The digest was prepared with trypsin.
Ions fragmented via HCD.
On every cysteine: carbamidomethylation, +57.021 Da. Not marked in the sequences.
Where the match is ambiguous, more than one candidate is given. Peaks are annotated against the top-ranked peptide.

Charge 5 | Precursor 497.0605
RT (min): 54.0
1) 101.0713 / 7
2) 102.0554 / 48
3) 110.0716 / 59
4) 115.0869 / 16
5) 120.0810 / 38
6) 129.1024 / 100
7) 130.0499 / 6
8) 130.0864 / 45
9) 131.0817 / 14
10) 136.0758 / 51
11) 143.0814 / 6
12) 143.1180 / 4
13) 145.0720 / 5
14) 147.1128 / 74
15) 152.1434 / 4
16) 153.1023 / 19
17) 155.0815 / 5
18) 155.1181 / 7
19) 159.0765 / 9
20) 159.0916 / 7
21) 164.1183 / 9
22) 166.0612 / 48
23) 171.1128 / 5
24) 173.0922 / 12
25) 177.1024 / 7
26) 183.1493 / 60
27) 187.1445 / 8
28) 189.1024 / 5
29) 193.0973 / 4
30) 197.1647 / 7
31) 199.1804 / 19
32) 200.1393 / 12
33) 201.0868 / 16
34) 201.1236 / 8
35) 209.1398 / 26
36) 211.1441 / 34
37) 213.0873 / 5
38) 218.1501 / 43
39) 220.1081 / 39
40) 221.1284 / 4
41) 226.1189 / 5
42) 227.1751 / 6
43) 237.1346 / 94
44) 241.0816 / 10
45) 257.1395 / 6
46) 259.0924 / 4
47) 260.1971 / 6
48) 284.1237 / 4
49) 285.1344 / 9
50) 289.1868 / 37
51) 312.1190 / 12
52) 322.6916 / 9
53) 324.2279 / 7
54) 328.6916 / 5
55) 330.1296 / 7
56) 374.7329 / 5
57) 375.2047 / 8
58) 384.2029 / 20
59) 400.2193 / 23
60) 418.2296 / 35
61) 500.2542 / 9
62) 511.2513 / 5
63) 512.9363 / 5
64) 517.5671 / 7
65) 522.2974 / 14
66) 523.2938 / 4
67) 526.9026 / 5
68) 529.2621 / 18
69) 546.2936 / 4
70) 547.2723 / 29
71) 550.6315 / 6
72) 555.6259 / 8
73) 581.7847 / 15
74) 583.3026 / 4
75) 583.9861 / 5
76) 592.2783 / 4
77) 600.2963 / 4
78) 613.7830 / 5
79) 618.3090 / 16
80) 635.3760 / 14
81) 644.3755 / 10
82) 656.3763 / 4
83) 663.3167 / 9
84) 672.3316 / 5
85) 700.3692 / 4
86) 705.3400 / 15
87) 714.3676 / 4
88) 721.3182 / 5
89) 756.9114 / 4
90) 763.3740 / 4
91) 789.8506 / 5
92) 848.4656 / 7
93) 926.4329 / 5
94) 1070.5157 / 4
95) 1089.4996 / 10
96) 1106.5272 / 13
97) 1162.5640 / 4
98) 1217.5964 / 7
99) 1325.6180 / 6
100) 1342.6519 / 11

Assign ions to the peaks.
102.0554 E immonium, 110.0716 H immonium, 115.0869 internal AA-CO, 120.0810 F immonium, 129.1024 y1-H2O, 130.0864 y1-NH3, 131.0817 internal SA-CO, 136.0758 Y immonium, 143.0814 internal AA, 147.1128 y1, 155.0815 internal TA-H2O, 159.0765 internal SA, 173.0922 internal TA, 183.1493 internal PL-CO, 199.1804 internal LL-CO, 200.1393 y2-H2O, 201.0868 internal AE, 201.1236 y2-NH3, 209.1398 a2, 211.1441 internal PL, 218.1501 y2, 227.1751 internal LL, 237.1346 b2, 241.0816 internal EE-H2O, 257.1395 internal HF-CO, 259.0924 internal EE, 285.1344 internal HF, 289.1868 y3, 312.1190 internal AEE-H2O, 324.2279 internal PLL, 330.1296 internal AEE, 384.2029 b3, 400.2193 y4-H2O, 418.2296 y4, 500.2542 b9 2+, 529.2621 y5-H2O, 547.2723 y5, 581.7847 b10 2+, 600.2963 y6-H2O, 618.3090 y6, 663.3167 b11 2+, 705.3400 y7, 1162.5640 b10, 1325.6180 b11

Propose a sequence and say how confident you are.
VHFTAERSAYYKPLLSAEEAAK, firm, 99%

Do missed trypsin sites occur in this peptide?
Total missed: 1 (after R7).

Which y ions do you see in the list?
y1, y2, y3, y4, y5, y6 and y7.

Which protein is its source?
Staphylococcal nuclease domain-containing protein 1 (Snd1, Q78PY7), residues 630 to 651.

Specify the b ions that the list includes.
b2, b3, b9, b10 and b11.